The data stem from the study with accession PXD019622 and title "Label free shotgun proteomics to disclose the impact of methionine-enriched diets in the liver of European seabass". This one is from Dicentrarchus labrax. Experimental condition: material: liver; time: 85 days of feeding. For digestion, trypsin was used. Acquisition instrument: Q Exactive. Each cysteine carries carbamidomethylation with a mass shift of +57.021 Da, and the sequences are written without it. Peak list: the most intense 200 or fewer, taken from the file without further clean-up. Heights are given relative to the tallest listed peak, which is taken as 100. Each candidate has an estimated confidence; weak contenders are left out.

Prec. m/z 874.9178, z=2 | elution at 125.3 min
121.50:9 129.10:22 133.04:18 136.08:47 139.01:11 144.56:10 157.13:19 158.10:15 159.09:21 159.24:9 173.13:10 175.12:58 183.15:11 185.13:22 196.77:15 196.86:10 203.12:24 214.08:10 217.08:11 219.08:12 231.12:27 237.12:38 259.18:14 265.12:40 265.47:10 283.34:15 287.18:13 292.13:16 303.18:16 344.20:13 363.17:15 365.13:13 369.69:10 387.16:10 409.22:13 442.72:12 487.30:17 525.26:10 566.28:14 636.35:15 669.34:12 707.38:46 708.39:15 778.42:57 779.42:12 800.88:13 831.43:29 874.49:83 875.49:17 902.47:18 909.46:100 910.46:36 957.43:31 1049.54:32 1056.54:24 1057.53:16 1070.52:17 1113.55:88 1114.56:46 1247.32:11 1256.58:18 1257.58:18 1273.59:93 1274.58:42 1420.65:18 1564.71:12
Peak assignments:
175.12: y1
409.22: y3
636.35: y5
707.38: y6
778.42: y7
909.46: y8
1056.54: y9
1113.55: y10
1273.59: y11
1420.65: y12
1564.71: y14
185.13: b2
157.13: a2
292.13: internal SGF
365.13: internal GFC
133.04: immonium C(cam)
136.08: immonium Y
708.39: y6 13C
779.42: y7 13C
910.46: y8 13C
1057.53: y9 13C
1114.56: y10 13C
1274.58: y11 13C
Match: ALSGFCGFMAANLYAR
Probability: 99%
Modified residues: only the fixed ones; Chemical formula: C78H117N21O21S2; Monoisotopic mass: 1747.8174 Da; Precursor mass error: +2.1 ppm; Backbone bonds with an ion: 11 of 15; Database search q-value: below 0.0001; From protein: Coatomer subunit beta (copb1, A0A8C4H7M8); Protein's organism: Dicentrarchus labrax; Neutral mass: 1747.821 Da; Residues whose order the peaks leave open: A1-L2, S3-G4, N12-L13, Y14-A15